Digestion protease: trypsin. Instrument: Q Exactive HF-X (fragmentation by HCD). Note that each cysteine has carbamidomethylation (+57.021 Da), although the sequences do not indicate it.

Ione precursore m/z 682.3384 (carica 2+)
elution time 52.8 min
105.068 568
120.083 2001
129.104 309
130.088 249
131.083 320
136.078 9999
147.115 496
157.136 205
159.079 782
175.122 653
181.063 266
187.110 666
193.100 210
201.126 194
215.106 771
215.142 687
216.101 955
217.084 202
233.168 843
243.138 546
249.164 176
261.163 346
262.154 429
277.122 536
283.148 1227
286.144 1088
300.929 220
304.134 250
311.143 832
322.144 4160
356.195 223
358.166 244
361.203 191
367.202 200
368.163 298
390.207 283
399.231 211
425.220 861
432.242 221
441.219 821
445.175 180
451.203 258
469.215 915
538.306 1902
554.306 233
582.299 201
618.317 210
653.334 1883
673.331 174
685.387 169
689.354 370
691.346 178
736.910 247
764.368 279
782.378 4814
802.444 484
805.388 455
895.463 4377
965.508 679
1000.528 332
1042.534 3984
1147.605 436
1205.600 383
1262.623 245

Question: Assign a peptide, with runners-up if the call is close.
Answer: TGYFIEDIYSR, 0.99

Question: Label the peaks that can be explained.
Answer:
y1: 175.122
y2: 262.154
y3: 425.220
y4: 538.306
y5: 653.334
y6: 782.378
y7: 895.463
y8: 1042.534
y9: 1205.600
y10: 1262.623
b2: 159.079
b3: 322.144
b4: 469.215
b5: 582.299
y6-H2O: 764.368
b3-H2O: 304.134
b4-H2O: 451.203
a2: 131.083
a4: 441.219
a5: 554.306
precursor-H2O²⁺: 673.331
internal IE-CO: 215.142
internal FI-CO: 233.168
internal IE: 243.138
internal FI: 261.163
internal YF-CO: 283.148
internal YF: 311.143
internal IED: 358.166
internal GYF: 368.163
internal FIE: 390.207
imm(F): 120.083
imm(Y): 136.078